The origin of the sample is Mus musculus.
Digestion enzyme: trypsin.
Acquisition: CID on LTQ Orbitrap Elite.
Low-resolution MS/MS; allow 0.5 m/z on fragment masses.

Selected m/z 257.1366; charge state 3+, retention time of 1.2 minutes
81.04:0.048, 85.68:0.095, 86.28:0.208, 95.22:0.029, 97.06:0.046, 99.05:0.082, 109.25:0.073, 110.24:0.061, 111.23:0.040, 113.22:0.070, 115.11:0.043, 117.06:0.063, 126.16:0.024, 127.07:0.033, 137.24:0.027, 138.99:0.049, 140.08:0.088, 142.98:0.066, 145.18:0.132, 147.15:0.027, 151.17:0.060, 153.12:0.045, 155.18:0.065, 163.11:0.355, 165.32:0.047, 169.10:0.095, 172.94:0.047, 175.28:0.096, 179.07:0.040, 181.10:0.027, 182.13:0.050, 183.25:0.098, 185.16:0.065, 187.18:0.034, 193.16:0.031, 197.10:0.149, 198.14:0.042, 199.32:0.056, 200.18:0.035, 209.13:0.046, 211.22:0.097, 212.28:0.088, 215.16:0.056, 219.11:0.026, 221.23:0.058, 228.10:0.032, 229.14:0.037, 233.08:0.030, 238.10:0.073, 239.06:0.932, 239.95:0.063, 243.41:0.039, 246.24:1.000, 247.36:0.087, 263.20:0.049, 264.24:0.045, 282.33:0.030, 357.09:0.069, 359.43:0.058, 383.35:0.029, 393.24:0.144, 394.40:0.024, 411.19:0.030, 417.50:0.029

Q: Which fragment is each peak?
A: 175.28 = y1+ +R | 246.24 = y2+ +A | 359.43 = y3+ +L | 145.18 = b2+ +GS | 411.19 = b4+ +HE | 393.24 = b4-H2O+ | 86.28 = imm. L/I | 394.40 = b4-H2O+ iso1

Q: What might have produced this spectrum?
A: GSHELAR - fairly high

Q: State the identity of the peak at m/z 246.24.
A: Assignment for m/z 246.24: y2+, i.e. the last 2 residues (AR), charge 1+.